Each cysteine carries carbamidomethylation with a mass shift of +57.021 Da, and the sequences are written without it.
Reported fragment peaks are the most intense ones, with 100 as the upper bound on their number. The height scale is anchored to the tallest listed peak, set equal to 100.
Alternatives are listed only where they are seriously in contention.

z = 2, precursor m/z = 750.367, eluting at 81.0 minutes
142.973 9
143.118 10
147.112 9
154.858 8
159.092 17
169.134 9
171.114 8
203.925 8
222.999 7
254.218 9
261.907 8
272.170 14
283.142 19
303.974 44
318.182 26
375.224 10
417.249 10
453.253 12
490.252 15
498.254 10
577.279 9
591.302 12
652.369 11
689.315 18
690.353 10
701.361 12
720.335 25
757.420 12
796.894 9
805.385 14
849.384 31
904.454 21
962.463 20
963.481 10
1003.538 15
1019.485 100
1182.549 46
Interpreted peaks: 147.11 -> y1; 375.22 -> y3; 490.25 -> y4; 591.30 -> y5; 720.34 -> y6; 849.38 -> y7; 962.46 -> y8; 1019.49 -> y9; 1182.55 -> y10; 171.11 -> b2; 318.18 -> b3; 143.12 -> a2
Proposed peptide: LGFYGLEETDLDK (99%)
Molecular formula: C68H102N14O24
Theoretical neutral mass: 1498.7191 Da
Organism: Danio rerio
Precursor neutral mass: 1498.719 Da
Residues the ladder does not order: L1-G2, L11-D12

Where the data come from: The sample originates from Danio rerio. Experimental condition: material: photoreceptor outer segments (retina); genotype: bbs1 knockout; time: adult, 5 months; extract: sucrose gradient enriched outer segments. Protease: trypsin. Data were collected with HCD fragmentation on Q Exactive HF.